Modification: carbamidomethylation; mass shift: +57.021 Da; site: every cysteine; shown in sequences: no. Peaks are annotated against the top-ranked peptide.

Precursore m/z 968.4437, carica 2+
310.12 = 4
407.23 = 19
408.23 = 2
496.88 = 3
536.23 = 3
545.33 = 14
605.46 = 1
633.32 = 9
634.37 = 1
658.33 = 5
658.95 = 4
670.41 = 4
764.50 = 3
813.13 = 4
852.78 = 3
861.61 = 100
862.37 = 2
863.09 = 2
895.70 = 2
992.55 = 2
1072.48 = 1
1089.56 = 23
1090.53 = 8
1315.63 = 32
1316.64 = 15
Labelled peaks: y6 (670.41), y9 (992.55), y9 2+ (496.88), y10 (1089.56), y10 2+ (545.33), y12 (1315.63), y12 2+ (658.33), y14 2+ (764.50), y15 2+ (813.13), y16 2+ (861.61), y10-NH3 (1072.48), y10-H2O 2+ (536.23), y10 13C (1090.53), y12 13C (1316.64)
Putative peptide: (+42.01)-GDPPPDPEPPPQPSSSHR - 90%
Chemical formula: C83H122N24O30 | Monoisotopic mass: 1934.8759 Da | Precursor mass error: -1.6 ppm | Explained intensity: 82% | Protein: Radial spoke head 6 homolog A (RSPH6A, A0A287AGL6) | Taxon: Sus scrofa

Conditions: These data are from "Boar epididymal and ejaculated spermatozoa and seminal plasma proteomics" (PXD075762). Species: Sus scrofa domesticus. The protein sample was treated with trypsin for digestion. The mass spectrometer used was LTQ Orbitrap Velos, with CID as the fragmentation method. The fragment scans are low resolution (about ±0.5 m/z).